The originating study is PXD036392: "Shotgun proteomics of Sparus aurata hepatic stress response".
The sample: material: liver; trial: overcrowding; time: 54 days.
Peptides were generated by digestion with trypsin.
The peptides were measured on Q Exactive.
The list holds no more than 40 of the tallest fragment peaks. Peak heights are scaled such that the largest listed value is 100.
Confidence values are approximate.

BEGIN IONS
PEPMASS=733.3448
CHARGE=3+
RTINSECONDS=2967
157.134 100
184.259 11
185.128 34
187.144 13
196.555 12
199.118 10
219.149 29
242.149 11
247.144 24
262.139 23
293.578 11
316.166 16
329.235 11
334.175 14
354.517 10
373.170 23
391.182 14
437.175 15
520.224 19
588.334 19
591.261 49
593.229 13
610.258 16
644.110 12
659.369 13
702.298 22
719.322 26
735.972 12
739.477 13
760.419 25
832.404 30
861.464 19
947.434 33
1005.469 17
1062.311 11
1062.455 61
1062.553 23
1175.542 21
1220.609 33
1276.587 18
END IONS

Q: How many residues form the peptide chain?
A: 19 amino acid residues.

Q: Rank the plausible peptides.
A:
  ALQESHQQTLDDLQAEEDK [very high, 99%]

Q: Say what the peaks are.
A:
* 157.134 = a2
* 185.128 = b2
* 242.149 = int LQ
* 262.139 = y2
* 373.170 = y3-H2O
* 391.182 = y3
* 520.224 = y4
* 591.261 = y5
* 702.298 = y6-NH3
* 719.322 = y6
* 832.404 = y7
* 947.434 = y8
* 1005.469 = b9-H2O
* 1062.455 = y9
* 1175.542 = y10
* 1276.587 = y11